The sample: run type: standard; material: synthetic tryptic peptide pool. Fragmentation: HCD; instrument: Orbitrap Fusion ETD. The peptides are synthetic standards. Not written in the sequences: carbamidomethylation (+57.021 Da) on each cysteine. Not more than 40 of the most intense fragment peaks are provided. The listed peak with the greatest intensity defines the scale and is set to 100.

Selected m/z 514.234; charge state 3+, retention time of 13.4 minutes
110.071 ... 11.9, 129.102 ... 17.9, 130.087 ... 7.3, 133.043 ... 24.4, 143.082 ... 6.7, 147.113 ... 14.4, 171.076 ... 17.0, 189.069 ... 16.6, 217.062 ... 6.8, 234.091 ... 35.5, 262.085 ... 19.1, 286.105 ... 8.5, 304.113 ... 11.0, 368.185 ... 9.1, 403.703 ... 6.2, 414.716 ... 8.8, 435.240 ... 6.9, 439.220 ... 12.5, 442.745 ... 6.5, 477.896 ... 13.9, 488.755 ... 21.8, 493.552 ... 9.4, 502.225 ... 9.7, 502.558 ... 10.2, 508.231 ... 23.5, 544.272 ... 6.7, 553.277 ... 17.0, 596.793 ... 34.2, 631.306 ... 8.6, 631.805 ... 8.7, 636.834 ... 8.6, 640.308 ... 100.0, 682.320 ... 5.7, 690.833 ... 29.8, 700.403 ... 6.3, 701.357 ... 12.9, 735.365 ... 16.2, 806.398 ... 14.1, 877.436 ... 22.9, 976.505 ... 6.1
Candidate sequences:
1. CTSSEVAAHYCKK | high
PTMs: only the fixed ones; Molecular formula: C63H101N19O22S2; Calculated mass: 1539.6810 Da; Explained intensity: 80%; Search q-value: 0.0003; Observed mass: 1539.680 Da; Peptide ends: one end was not made by the enzyme
Explained peaks:
y1 +K: 147.113
y3 +CK: 435.240
y5 +HY: 735.365
y5^2+: 368.185
y6 +A: 806.398
y6^2+: 403.703
y7 +A: 877.436
y7^2+: 439.220
y8 +V: 976.505
y8^2+: 488.755
y9^2+ +E: 553.277
y10^2+ +S: 596.793
y11^2+ +S: 640.308
y12^2+ +T: 690.833
b2 +CT: 262.085
y1-H2O: 129.102
y1-NH3: 130.087
y9-H2O^2+: 544.272
y11-H2O^2+: 631.306
y12-NH3^2+: 682.320
a1: 133.043
a2: 234.091
parent-H2O^3+: 508.231
int AA: 143.082
int SSE-H2O: 286.105
int SSE: 304.113
Imm-H: 110.071
y11-H2O^2+ iso1: 631.805